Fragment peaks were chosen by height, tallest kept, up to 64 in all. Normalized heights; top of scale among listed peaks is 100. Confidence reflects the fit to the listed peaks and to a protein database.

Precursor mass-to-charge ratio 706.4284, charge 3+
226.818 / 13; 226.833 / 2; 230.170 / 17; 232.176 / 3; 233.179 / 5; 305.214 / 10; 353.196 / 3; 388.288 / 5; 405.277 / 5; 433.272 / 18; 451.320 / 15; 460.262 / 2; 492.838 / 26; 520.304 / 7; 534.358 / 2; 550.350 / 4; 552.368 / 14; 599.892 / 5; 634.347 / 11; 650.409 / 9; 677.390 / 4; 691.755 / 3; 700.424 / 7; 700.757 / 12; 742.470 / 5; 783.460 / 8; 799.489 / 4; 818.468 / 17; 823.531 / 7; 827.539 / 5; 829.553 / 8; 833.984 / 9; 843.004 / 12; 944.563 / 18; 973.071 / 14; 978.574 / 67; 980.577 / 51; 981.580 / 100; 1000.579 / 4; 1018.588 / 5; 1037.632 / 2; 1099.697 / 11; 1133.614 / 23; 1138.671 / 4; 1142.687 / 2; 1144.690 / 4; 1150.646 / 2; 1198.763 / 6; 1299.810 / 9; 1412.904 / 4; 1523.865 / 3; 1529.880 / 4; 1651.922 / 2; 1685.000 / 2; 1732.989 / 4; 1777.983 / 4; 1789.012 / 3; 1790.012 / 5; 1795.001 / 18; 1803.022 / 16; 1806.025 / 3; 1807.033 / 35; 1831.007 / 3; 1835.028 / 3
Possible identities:
1) [TMTpro]-QSNALTVDK[TMTpro]TK[TMTpro] (prob. 99%)
PTMs: a TMTpro tag on the N-terminus, a TMTpro tag on K9 and a TMTpro tag on K11
Elemental formula: C74[13C]21H164N18[15N]6O28
Precursor mass error: -1.9 ppm
Bond coverage: 10 of 10
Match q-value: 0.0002
Protein: Uncharacterized protein (Bd2212, Q6ML11)
Protein's organism: Bdellovibrio bacteriovorus
Measured neutral mass: 2116.263 Da
Residues the ladder does not order: none
Peak identities:
* 492.838 = y3++
* 1133.614 = b8
* 433.272 = b1
* 818.468 = b5
* 451.320 = y1
* 552.368 = y2
* 700.757 = prec-NH3+++
* 843.004 = y10++
* 634.347 = b3
* 1099.697 = y4
* 305.214 = intact tag
* 1299.810 = y6
* 650.409 = y6++
* 833.984 = b10++
* 783.460 = b9++
* 700.424 = prec-H2O+++
* 520.304 = b2
* 1198.763 = y5
* 1018.588 = b7
* 742.470 = y8++
* 405.277 = a1
* 799.489 = y9++
* 1412.904 = y7
* 550.350 = y4++
* 1000.579 = b7-H2O
* 534.358 = y2-H2O
* 1685.000 = y10

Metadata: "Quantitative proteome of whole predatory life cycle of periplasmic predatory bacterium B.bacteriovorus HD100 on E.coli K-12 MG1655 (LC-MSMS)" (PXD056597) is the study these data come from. Organism(s): Bdellovibrio bacteriovorus HD100. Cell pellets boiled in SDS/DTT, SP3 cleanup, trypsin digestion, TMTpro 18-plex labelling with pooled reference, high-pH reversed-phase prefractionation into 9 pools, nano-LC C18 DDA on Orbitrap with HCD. The sample: strain: HD100 and K-12 MG1655; material: cell pellet; genotype: wild type; medium: Ca/HEPES buffer. Digestion was done with trypsin. MS instrument: Orbitrap Fusion Lumos.